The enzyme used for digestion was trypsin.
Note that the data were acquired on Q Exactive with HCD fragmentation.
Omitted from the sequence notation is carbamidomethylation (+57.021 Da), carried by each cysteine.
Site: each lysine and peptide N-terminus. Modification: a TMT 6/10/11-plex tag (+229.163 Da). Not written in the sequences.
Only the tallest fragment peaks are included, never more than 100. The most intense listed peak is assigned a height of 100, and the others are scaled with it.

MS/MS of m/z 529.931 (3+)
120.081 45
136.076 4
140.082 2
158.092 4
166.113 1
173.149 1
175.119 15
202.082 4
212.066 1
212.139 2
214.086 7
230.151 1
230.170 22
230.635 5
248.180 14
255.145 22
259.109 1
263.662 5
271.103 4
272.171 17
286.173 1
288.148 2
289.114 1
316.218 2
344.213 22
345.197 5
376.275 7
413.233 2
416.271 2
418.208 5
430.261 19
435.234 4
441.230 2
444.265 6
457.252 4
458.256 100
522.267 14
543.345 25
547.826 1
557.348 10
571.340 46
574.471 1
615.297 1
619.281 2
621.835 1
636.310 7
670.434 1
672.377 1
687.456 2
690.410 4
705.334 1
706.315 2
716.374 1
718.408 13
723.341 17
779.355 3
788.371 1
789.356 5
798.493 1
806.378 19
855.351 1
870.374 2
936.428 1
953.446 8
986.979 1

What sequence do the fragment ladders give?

Precursor neutral mass is 1586.771 Da (m/z 529.931, charge state 3+).

y ladder, read from the C-terminal end, beginning with water plus a proton (19.018):
y1 175.119: +156.101 = R
y2 272.171: +97.052 = P
y3 435.234: +163.063 = Y
y4 522.267: +87.033 = S
y5 636.310: +114.043 = N
y6 723.341: +87.031 = S
y7 870.374: +147.033 = M(+15.99)
Whole peptide (MH+) minus the last y ion: 717.40 = a stretch that the mass alone does not identify

Stepping through the b ions from the N-terminus, beginning from a proton (1.007):
b1 344.213: +343.206 = N with the terminal +229.16
b2 458.256: +114.043 = N
b3 571.340: +113.084 = L/I
b4 718.408: +147.068 = F

The matching peptide is NNIFM(ox)SNSYPR; 1586.771 Da is its calculated mass. The mass differences alone cannot distinguish L from I.

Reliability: 0.99
Labelled peaks:
- 175.119: y1+
- 272.171: y2+
- 435.234: y3+
- 522.267: y4+
- 636.310: y5+
- 723.341: y6+
- 870.374: y7+
- 344.213: b1+
- 458.256: b2+
- 571.340: b3+
- 718.408: b4+
- 158.092: y1-NH3+
- 255.145: y2-NH3+
- 418.208: y3-NH3+
- 619.281: y5-NH3+
- 705.334: y6-H2O+
- 706.315: y6-NH3+
- 806.378: y7-CH4SO+
- 953.446: y8-CH4SO+
- 441.230: b2-NH3+
- 316.218: a1+
- 430.261: a2+
- 543.345: a3+
- 690.410: a4+
- 202.082: int SN
- 271.103: int SNS-H2O
- 289.114: int SNS
- 120.081: imm. F
- 136.076: imm. Y
- 230.170: intact tag